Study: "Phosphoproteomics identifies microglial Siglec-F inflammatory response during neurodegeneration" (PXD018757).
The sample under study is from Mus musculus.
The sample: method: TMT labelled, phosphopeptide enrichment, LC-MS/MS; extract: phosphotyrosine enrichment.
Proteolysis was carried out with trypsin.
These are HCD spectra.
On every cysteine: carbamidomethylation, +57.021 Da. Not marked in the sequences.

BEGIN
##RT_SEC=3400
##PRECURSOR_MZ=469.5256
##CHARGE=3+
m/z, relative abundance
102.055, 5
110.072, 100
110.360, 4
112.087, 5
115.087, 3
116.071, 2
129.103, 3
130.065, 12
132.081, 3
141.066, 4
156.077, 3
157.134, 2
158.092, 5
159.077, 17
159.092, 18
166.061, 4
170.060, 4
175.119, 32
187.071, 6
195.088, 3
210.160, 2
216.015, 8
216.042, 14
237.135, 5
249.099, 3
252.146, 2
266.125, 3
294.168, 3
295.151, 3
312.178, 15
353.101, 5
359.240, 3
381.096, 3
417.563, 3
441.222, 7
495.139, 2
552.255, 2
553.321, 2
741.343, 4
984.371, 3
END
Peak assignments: {"y1 +R": 175.119, "y2 +H": 312.178, "y3 +E": 441.222, "y6 +GGW": 741.343, "y7 +Y[Phospho]": 984.371, "b2 +DA": 187.071, "y1-17": 158.092, "y2-18": 294.168, "y2-17": 295.151, "a2": 159.077, "VH internal": 237.135, "HY[Phospho]-28 internal": 353.101, "HY[Phospho] internal": 381.096, "HY[Phospho]GG internal": 495.139, "Imm-E": 102.055, "Imm-H": 110.072, "Imm-R-17": 112.087, "Imm-W": 159.092, "Imm-Y(ph)": 216.042}
Candidates, best first:
  DAVHY[Phospho]GGWEHR, high, 99%
PTMs: phosphorylation on Y5 | Monoisotopic mass: 1405.5565 Da | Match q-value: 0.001 | From protein: Neutral alpha-glucosidase AB (Ganab, Q8BHN3) | Organism: Mus musculus | Stretches of unproven order: D1-A2, V3-H4, G6-W8